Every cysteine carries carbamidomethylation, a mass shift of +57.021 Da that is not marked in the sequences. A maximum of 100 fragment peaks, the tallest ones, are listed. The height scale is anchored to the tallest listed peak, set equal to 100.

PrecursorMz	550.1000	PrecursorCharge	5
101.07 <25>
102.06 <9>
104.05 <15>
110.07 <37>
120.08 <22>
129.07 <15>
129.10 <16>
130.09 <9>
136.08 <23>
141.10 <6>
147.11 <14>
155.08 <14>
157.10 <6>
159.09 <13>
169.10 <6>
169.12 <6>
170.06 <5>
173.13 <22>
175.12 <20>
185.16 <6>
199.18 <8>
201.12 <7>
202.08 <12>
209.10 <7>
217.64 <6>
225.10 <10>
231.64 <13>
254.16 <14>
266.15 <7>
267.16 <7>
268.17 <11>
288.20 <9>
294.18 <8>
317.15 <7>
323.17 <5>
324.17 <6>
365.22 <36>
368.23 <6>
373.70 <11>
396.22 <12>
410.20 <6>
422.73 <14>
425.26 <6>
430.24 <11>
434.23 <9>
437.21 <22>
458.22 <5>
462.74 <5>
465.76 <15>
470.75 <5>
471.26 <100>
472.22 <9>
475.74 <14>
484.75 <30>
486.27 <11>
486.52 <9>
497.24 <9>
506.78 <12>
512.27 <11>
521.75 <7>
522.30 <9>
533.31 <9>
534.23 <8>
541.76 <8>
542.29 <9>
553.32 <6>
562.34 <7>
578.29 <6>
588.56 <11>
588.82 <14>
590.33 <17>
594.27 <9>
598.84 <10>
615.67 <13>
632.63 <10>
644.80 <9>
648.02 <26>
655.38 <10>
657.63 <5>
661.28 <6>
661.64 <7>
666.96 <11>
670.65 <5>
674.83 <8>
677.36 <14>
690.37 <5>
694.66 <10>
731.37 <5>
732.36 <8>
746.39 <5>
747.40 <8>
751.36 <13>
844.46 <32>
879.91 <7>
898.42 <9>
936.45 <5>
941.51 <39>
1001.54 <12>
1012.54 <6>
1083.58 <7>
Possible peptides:
* GAPGLPPAGSPPDSHVLLAAPPGHQLHR	probable, 90%
Chemical formula: C123H192N38O34 | Calculated monoisotopic mass: 2745.4463 Da | Explained intensity: 43% | Neutral mass: 2745.464 Da | Residues the ladder does not order: G1-A2, P3-L5, A8-S10, P12-V16, G23-H24, L26-H27
Ion assignments:
ion	m/z
y(8)^2+	471.26
y(8)	941.51
immonium H	110.07
int(PGLP)	365.22
y(7)	844.46
y(18)^3+	648.02
a(2)	101.07
y(1)	175.12
b(7)	590.33
b(2)	129.07
y(7)^2+	422.73
y(17)^3+	615.67
y(9)^2+	506.78
b(5)	396.22
int(PGL)	268.17
y(11)^2+	598.84
y(12)^2+	655.38
y(10)^2+	542.29
int(PGLPPA)	533.31
int(PPDSH)	534.23
y(6)	747.40
int(PPA)	266.15
a(7)	562.34
y(10)	1083.58
y(4)	553.32
y(9)	1012.54
y(3)	425.26
int(PPAGS)	410.20
int(SHV)	324.17
a(5)	368.23
int(PPAG)	323.17

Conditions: Species sampled: Homo sapiens. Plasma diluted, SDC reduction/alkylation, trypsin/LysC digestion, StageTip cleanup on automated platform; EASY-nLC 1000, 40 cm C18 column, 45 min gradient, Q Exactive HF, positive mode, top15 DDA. Conditions of this sample: material: blood plasma. Precursor fragmentation: HCD.